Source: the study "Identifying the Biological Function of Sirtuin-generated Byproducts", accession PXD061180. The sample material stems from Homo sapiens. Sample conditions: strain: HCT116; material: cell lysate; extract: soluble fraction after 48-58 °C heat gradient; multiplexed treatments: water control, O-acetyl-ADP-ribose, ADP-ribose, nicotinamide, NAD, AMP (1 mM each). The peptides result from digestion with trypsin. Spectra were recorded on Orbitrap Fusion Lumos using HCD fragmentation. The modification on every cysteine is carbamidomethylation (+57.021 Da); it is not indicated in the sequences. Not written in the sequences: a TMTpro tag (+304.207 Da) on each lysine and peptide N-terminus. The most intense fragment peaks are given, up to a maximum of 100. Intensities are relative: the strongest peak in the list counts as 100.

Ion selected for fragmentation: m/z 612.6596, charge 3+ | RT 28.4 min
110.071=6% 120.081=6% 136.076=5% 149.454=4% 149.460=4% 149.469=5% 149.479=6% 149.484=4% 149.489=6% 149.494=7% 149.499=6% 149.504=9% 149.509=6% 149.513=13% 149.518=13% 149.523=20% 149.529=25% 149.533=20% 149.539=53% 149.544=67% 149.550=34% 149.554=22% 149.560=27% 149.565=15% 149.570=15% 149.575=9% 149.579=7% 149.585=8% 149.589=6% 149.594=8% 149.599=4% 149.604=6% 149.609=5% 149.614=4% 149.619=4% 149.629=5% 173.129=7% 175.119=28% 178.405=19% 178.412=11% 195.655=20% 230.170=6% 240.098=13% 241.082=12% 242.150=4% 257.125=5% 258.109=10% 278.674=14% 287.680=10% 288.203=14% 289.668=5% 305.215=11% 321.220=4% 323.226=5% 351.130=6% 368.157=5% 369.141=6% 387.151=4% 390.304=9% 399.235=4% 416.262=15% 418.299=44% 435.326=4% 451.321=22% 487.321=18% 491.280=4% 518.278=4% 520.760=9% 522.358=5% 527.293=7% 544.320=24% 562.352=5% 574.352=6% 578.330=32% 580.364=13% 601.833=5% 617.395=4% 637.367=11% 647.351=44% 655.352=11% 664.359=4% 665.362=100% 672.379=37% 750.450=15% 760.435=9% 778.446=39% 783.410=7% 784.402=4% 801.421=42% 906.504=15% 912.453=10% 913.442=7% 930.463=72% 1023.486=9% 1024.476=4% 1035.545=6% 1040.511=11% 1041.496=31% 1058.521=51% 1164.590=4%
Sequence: ICSLQEEQQQLR (0.99)
Modifications: only the fixed ones; Formula: C70[13C]7H131N21[15N]2O26S; Explained intensity: 52%; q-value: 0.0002; Taxon: Homo sapiens
Fragment annotation: 665.36 is b3 | 930.46 is y7 | 1058.52 is y8 | 647.35 is b3-H2O | 418.30 is b1 | 801.42 is y6 | 778.45 is b4 | 672.38 is y5 | 578.33 is b2 | 1041.50 is y8-NH3 | 175.12 is y1 | 544.32 is y4 | 906.50 is b5 | 416.26 is y3 | 750.45 is a4 | 288.20 is y2 | 240.10 is internal QE-H2O | 1040.51 is y8-H2O | 305.22 is tag ion | 637.37 is a3 | 655.35 is y5-NH3 | 912.45 is y7-H2O | 258.11 is internal QE | 520.76 is y8-H2O(2+) | 760.44 is b4-H2O | 390.30 is a1 | 913.44 is y7-NH3 | 783.41 is y6-H2O | 527.29 is y4-NH3 | 369.14 is internal QEE-H2O | 1035.55 is b6 | 257.13 is internal QQ | 399.24 is y3-NH3 | 242.15 is internal LQ | 784.40 is y6-NH3 | 387.15 is internal QEE | 1164.59 is b7